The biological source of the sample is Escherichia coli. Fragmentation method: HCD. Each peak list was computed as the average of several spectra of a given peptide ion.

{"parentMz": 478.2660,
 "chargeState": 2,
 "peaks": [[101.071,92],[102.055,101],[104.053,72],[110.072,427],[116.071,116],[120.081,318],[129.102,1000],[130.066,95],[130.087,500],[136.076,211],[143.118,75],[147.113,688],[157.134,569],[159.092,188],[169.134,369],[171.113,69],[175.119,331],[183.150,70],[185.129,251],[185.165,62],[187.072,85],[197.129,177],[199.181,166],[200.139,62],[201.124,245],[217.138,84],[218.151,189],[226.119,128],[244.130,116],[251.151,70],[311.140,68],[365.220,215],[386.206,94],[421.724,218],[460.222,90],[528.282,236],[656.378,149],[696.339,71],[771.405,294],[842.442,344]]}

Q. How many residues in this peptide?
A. Length: 8 residues.

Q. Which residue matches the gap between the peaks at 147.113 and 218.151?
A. Delta = 71.038; match: alanine (A) (residue mass 71.037).

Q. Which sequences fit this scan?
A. LADKYFAK
ID confidence: secure

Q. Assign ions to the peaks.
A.
y1: 147.113
y2: 218.151
y3: 365.220
y4: 528.282
y5: 656.378
y6: 771.405
y6++: 386.206
y7: 842.442
y7++: 421.724
b2: 185.129
y1-H2O: 129.102
y1-NH3: 130.087
y2-H2O: 200.139
y2-NH3: 201.124
a2: 157.134
internal AD: 187.072
internal DK: 244.130
internal YF: 311.140
immonium F: 120.081
immonium Y: 136.076

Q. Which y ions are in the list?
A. y1, y2, y3, y4, y5, y6 and y7.

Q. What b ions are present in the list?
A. b2.